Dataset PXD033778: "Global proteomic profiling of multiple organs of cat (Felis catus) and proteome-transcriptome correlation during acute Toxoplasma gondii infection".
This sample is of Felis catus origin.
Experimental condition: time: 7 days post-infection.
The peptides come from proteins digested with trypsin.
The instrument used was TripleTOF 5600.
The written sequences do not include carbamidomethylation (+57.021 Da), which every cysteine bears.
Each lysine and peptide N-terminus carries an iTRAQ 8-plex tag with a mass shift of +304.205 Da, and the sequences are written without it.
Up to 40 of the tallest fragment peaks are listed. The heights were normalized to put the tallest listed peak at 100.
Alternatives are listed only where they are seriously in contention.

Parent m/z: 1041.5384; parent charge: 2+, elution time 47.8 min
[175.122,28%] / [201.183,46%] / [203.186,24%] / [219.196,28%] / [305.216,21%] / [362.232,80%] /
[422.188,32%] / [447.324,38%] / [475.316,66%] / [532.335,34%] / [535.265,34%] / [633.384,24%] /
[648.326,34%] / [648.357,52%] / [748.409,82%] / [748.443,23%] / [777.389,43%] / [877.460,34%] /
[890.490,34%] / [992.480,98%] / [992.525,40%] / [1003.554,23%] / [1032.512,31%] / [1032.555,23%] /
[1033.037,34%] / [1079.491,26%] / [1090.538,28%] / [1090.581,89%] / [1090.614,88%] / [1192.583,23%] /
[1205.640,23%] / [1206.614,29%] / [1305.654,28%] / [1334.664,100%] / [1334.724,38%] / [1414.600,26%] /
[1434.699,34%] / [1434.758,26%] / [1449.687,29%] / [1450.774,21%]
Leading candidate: GLGTDEDSLIEIICSR [very high, 99%]
Elemental formula: C80[13C]7H148N23[15N]O32S
Intensity explained: 64%
Cleavages seen: 14 of 15
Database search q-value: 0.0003
Protein match: Annexin (ANXA2, A0ABI8A2I2)
Species: Felis catus
Measured neutral mass: 2081.062 Da
Order not shown by the fragments: C14-S15
Annotated peaks: 175.122: y1+; 362.232: b1+; 422.188: y3+; 447.324: a2+; 475.316: b2+; 532.335: b3+; 535.265: y4+; 633.384: b4+; 648.357: y5+; 748.409: b5+; 777.389: y6+; 877.460: b6+; 890.490: y7+; 992.480: b7+; 1003.554: y8+; 1033.037: precursor-NH3++; 1090.581: y9+; 1192.583: b9+; 1205.640: y10+; 1334.664: y11+; 1434.699: b11+; 1449.687: y12+